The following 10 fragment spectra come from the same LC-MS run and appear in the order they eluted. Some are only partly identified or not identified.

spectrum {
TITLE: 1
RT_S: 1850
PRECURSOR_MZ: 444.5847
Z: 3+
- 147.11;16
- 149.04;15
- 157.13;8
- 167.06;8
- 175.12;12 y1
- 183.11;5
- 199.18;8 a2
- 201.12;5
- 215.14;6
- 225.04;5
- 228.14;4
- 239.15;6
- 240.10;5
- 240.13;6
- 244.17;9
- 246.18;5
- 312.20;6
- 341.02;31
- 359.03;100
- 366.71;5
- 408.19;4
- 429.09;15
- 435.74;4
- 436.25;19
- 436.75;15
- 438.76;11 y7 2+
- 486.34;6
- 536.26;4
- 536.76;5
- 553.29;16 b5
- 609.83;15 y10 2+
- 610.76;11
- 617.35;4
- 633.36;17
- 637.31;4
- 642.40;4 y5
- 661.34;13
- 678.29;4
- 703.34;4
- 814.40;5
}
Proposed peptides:
  LLDNPHKEPLR (confidence 0.60)

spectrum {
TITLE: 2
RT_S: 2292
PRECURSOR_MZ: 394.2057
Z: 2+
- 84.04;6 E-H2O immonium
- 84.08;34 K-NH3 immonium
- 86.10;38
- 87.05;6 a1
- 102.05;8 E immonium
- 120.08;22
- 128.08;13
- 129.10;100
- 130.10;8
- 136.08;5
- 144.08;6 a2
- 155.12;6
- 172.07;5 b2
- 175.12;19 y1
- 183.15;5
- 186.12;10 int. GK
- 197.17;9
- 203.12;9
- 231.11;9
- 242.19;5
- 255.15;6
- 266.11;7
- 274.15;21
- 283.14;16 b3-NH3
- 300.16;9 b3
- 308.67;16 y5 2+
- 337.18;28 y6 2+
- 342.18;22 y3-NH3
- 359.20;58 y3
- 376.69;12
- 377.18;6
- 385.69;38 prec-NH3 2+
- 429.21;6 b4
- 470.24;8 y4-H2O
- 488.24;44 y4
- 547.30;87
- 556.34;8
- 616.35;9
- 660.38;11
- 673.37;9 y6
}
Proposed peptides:
  NGKEPSR (confidence 0.98)

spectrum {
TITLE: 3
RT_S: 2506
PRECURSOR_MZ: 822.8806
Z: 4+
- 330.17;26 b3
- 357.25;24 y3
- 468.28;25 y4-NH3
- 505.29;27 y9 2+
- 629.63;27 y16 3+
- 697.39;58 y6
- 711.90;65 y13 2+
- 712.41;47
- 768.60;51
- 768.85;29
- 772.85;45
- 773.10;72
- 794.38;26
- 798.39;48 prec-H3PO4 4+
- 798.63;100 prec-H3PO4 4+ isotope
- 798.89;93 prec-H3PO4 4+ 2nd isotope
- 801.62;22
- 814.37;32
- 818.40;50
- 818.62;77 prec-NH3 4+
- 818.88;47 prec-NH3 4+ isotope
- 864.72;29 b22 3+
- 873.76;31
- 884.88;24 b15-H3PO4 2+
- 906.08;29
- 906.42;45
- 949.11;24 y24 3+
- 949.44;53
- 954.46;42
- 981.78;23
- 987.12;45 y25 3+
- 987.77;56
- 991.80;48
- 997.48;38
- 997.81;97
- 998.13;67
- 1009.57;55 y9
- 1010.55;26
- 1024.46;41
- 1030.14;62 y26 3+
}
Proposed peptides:
  SLENETLNKEEDC[+57.0215]HS[+79.9663]PTSKPSKPDQPLK (confidence 0.65)
  SLENET[+79.9663]LNKEEDC[+57.0215]HSPTSKPSKPDQPLK (confidence 0.15)
  S[+79.9663]LENETLNKEEDC[+57.0215]HSPTSKPSKPDQPLK (confidence 0.05)
The fragments leave the site open.

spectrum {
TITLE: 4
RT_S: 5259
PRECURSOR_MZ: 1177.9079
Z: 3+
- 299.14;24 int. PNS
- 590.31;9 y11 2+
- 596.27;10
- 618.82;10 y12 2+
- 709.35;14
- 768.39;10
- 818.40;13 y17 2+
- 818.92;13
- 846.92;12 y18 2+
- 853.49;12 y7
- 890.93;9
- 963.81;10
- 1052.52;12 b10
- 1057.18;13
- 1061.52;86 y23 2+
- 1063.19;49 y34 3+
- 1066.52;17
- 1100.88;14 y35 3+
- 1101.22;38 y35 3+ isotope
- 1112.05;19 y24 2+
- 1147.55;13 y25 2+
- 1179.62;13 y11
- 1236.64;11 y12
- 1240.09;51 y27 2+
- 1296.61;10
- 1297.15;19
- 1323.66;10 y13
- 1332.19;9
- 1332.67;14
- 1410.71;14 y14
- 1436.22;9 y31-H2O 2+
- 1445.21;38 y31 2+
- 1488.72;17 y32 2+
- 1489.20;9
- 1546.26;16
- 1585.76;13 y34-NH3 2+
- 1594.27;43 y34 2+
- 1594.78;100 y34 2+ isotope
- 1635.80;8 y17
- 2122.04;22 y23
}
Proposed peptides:
  VMLPNSPEALGQATPGTSSGPGASSGPGGDHSELIVR with an M+1 precursor (confidence 0.85)

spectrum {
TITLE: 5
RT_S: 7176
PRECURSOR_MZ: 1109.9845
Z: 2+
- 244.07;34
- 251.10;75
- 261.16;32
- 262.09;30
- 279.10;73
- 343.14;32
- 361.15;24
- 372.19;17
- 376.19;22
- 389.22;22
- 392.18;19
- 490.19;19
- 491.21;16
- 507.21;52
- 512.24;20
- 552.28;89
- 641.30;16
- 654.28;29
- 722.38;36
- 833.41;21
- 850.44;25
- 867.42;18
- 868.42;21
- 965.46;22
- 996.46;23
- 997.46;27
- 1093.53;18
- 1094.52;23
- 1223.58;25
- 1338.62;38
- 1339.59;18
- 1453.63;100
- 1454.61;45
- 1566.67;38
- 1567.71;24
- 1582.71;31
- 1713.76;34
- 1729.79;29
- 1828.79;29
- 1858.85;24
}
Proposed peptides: unidentified

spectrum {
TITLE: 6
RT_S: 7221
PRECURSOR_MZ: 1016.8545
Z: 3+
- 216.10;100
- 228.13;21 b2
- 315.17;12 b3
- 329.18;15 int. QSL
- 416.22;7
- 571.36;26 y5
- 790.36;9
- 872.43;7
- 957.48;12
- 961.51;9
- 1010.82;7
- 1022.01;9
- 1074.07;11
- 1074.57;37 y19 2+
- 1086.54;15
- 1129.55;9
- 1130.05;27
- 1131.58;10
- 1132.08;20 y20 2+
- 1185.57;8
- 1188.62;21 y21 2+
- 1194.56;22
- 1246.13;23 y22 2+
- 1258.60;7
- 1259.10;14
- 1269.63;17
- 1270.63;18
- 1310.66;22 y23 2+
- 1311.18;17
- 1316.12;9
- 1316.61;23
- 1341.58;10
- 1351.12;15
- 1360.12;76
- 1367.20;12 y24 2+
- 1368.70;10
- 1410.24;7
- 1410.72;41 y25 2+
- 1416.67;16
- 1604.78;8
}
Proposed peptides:
  VQSLEDLDGFQELFQ[+0.9840]TPVGTRDPVTVR with an M+1 precursor (confidence 0.45)
  VQSLEDLDGFQ[+0.9840]ELFQTPVGTRDPVTVR with an M+1 precursor (confidence 0.40)

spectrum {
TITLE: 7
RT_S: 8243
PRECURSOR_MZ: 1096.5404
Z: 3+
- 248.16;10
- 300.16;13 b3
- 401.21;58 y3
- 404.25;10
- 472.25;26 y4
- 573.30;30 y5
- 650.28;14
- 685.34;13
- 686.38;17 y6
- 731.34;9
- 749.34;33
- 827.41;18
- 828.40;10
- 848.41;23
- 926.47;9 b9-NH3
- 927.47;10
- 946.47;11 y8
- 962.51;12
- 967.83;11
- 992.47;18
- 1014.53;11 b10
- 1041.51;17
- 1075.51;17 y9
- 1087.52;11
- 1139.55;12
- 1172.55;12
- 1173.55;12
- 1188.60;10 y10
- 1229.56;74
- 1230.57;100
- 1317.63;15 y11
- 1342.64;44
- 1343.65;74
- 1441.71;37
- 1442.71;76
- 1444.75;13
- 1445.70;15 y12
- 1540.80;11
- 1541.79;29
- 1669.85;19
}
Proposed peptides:
  VEAIIASMQATGAEEVQLQEIEEMITAPER with an M+1 precursor (confidence 0.85)

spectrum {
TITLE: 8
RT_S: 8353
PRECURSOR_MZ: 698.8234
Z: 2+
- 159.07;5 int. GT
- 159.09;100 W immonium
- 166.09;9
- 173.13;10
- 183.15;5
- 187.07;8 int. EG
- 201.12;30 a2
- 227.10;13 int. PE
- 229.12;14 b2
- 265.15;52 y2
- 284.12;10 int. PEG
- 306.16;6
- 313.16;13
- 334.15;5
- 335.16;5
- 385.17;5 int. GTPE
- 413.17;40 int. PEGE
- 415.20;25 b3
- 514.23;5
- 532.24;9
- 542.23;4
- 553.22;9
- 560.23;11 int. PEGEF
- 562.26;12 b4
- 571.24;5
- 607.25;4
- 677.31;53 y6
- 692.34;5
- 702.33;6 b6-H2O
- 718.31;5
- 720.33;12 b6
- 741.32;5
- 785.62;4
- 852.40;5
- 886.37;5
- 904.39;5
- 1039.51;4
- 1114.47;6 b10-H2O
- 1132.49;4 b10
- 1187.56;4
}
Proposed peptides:
  DIWFGTPEGEFV (confidence 0.80)

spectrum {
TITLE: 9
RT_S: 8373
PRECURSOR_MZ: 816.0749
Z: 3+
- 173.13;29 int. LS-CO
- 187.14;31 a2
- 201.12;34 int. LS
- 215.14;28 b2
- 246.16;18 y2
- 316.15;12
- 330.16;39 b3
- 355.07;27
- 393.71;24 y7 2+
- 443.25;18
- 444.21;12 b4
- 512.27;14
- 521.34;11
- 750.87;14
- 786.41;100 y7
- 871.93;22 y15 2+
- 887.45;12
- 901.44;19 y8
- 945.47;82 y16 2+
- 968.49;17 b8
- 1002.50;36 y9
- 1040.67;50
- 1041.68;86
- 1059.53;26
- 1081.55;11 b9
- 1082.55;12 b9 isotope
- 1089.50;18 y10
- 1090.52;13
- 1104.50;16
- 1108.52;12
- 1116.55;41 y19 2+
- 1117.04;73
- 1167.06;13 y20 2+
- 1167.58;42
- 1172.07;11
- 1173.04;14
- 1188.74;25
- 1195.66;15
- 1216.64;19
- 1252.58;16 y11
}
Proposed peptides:
  LTDNIFLEILYSTDPNLSEAR and a sodium ion in place of a proton (+21.982 Da), position not fixed by the fragments (confidence 0.90)

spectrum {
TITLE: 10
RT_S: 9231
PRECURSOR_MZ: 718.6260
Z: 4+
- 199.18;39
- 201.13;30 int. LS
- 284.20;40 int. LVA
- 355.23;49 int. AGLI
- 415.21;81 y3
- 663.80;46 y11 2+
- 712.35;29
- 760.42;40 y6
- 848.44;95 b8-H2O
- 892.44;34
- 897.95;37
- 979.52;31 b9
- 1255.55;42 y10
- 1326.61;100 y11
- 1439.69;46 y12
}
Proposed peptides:
  VGFQSFLSLVAGLIIACNDYFVVHMK (confidence 0.60)

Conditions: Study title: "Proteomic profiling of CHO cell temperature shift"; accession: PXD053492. The origin of the sample is Cricetulus griseus. Recorded for this sample: strain: CHO-K1 (monoclonal antibody producing); material: cells; medium: SFM-II; treatment: 37 °C (no shift). The protease here was trypsin. Which instrument and fragmentation? Orbitrap Eclipse and HCD.